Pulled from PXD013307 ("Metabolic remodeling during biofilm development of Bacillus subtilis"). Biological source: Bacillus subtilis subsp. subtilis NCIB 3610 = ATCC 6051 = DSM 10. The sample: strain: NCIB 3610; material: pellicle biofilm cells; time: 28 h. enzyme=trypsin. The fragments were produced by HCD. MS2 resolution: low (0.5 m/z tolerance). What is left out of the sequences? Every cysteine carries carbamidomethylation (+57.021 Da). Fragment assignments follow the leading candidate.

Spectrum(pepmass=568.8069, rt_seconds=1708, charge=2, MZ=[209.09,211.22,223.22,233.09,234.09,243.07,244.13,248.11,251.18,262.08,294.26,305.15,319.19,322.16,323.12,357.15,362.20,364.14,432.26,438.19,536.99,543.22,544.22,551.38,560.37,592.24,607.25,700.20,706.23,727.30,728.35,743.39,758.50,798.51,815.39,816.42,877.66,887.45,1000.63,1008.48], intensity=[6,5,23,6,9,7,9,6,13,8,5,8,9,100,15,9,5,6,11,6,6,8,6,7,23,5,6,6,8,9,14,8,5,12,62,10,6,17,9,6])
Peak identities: {"y2-NH3": 305.15, "y2": 322.16, "b3": 357.15, "y7-H2O++": 432.26, "b6": 700.20, "b7-NH3": 798.51, "b7": 815.39, "b7 isotope": 816.42}
Peptide: RVTTLEDFR
Reliability: 90%
Mods: none; Formula: C49H81N15O16; Calculated mass: 1135.5986 Da; Precursor mass error: +0.6 ppm; Intensity explained: 44%; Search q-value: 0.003; Neutral mass: 1135.599 Da; Residues whose order the peaks leave open: R1-T3, T4-E6, F8-R9